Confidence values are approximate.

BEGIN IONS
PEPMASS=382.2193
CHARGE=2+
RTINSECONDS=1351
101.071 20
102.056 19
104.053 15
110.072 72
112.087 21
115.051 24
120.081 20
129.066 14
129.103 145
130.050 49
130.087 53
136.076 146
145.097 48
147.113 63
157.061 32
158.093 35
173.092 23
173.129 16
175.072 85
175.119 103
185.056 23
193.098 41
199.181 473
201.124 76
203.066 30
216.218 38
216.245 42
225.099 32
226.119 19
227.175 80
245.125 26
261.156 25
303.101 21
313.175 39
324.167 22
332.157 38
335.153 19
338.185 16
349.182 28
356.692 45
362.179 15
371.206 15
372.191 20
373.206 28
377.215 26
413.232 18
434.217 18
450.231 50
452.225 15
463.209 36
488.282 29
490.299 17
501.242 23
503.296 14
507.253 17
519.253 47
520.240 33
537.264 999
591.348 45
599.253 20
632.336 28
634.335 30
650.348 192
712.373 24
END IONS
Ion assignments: {"y1 +R": 175.119, "y3 +SS": 349.182, "y4 +T": 450.231, "y5 +S": 537.264, "y6 +I": 650.348, "b2 +II": 227.175, "y1-17": 158.093, "y2-17": 245.125, "y3-17": 332.157, "y5-18": 519.253, "y5-17": 520.240, "y6-18": 632.336, "a2": 199.181, "internal SS-18": 157.061, "internal IS-28": 173.129, "internal SS": 175.072, "internal IS": 201.124, "Imm-R-17": 112.087}
Candidate: IISTSSR
Confidence in the match: very high, 99%
Alternatives: none in contention
Modifications: none
Chemical formula: C31H58N10O12
Calculated monoisotopic mass: 762.4236 Da
Precursor mass error: +0.6 ppm
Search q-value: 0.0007
Protein match: Seipin (BSCL2, Q96G97)
Protein positions: 139-145
Stretches of unproven order: none

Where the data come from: The sample was prepared from Homo sapiens. The sample: material: brain tissue; clinical group: idiopathic Parkinson's disease. The protein sample was treated with trypsin for digestion. Spectra were acquired by HCD fragmentation; the instrument was Q Exactive HF.